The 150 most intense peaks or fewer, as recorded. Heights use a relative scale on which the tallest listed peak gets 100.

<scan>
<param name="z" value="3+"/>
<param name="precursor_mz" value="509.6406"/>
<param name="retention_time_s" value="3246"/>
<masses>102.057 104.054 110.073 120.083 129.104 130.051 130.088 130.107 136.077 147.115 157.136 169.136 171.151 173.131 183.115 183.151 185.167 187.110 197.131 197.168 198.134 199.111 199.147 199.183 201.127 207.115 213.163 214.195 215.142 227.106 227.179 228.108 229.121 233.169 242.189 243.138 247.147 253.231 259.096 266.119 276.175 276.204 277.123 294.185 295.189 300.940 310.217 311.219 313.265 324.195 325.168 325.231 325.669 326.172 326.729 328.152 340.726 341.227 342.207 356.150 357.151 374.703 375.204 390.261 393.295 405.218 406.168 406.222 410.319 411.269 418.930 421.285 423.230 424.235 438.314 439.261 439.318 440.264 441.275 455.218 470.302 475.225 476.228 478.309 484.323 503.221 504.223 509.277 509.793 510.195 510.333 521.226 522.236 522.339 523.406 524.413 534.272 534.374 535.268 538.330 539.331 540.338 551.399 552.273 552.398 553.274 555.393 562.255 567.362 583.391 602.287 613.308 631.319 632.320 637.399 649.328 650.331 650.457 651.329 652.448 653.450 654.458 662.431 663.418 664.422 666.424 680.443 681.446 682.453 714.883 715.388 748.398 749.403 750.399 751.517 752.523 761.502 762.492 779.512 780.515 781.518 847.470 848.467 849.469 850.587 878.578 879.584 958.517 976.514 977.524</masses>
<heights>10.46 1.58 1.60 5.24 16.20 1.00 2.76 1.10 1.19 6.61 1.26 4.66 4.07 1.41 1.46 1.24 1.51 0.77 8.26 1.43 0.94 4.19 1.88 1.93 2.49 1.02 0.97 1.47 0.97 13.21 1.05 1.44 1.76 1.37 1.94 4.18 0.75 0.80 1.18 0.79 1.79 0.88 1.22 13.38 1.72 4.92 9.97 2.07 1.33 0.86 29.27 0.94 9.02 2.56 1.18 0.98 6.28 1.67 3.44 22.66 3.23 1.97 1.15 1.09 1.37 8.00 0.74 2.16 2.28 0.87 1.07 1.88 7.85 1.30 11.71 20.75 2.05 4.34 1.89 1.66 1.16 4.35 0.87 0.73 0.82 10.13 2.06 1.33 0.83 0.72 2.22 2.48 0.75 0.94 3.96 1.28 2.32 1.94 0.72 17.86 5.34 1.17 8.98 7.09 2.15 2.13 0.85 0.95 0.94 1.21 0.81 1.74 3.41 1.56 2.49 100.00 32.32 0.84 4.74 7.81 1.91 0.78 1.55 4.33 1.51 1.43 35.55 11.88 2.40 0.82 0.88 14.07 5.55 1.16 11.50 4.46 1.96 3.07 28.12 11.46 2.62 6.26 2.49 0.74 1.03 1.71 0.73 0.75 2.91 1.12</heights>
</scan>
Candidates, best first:
1. KIPVLEVVPEEFK (0.99)
PTMs: none | Molecular formula: C73H119N15O20 | Theoretical neutral mass: 1525.8756 Da | Explained intensity: 91% | Cleavages seen: 10 of 12 | Source protein: S9 family serine peptidase (CKN69_03205, A0A2R7ZQP2) | Organism: Carnobacterium divergens | Observed mass: 1525.900 Da | Residues whose order the peaks leave open: K1-I2, P3-V4
Interpreted peaks: 147.12 -> y1 +K, 294.19 -> y2 +F, 423.23 -> y3 +E, 552.27 -> y4 +E, 649.33 -> y5 +P, 325.17 -> y5++, 748.40 -> y6 +V, 374.70 -> y6++, 847.47 -> y7 +V, 976.51 -> y8 +E, 242.19 -> b2 +KI, 438.31 -> b4 +PV, 551.40 -> b5 +L, 276.20 -> b5++, 680.44 -> b6 +E, 340.73 -> b6++, 779.51 -> b7 +V, 390.26 -> b7++, 878.58 -> b8 +V, 129.10 -> y1-H2O, 130.09 -> y1-NH3, 276.18 -> y2-H2O, 405.22 -> y3-H2O, 631.32 -> y5-H2O, 421.29 -> b4-NH3, 534.37 -> b5-NH3, 662.43 -> b6-H2O, 663.42 -> b6-NH3, 761.50 -> b7-H2O, 762.49 -> b7-NH3, 214.20 -> a2, 410.32 -> a4, 523.41 -> a5, 652.45 -> a6, 751.52 -> a7, 850.59 -> a8, 169.14 -> internal-PV-CO, 171.15 -> internal-VV-CO, 185.17 -> internal-VL-CO, 197.13 -> internal-PV, 199.11 -> internal-PE-CO, 199.15 -> internal-VV, 201.13 -> internal-EV-CO, 213.16 -> internal-VL, 215.14 -> internal-LE-CO, 227.11 -> internal-PE, 229.12 -> internal-EV, 243.14 -> internal-LE, 259.10 -> internal-EE, 277.12 -> internal-EF, 310.22 -> internal-IPV, 324.20 -> internal-VLE-H2O, 342.21 -> internal-VLE, 356.15 -> internal-PEE, 406.17 -> internal-EEF, 439.26 -> internal-PVLE, 441.28 -> internal-VLEV, 455.22 -> internal-VPEE, 503.22 -> internal-PEEF, 538.33 -> internal-PVLEV, 637.40 -> internal-PVLEVV, 102.06 -> imm E, 120.08 -> imm F, 130.11 -> y1-H2O isotope, 198.13 -> internal-PV isotope, 228.11 -> internal-PE isotope, 295.19 -> y2 isotope, 311.22 -> internal-IPV isotope, 325.67 -> y5++ isotope, 326.17 -> y5++ 2nd isotope, 341.23 -> b6++ isotope, 357.15 -> internal-PEE isotope, 375.20 -> y6++ isotope, 406.22 -> y3-H2O isotope, 424.24 -> y3 isotope, 439.32 -> b4 isotope, 440.26 -> internal-PVLE isotope, 504.22 -> internal-PEEF isotope, 524.41 -> a5 isotope, 539.33 -> internal-PVLEV isotope, 540.34 -> internal-PVLEV 2nd isotope, 552.40 -> b5 isotope, 553.27 -> y4 isotope, 632.32 -> y5-H2O isotope, 650.33 -> y5 isotope, 651.33 -> y5 2nd isotope, 653.45 -> a6 isotope, 654.46 -> a6 2nd isotope, 664.42 -> b6-NH3 isotope, 681.45 -> b6 isotope, 682.45 -> b6 2nd isotope, 749.40 -> y6 isotope, 752.52 -> a7 isotope, 780.52 -> b7 isotope, 781.52 -> b7 2nd isotope, 848.47 -> y7 isotope, 849.47 -> y7 2nd isotope, 879.58 -> b8 isotope, 977.52 -> y8 isotope

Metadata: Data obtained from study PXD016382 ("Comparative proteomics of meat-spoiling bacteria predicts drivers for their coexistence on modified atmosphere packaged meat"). The sample: material: bacterial cells; medium: meat simulation medium; time: exponential growth phase. Cleaved with trypsin. Tandem mass spectra were obtained on Q Exactive HF-X by means of HCD fragmentation.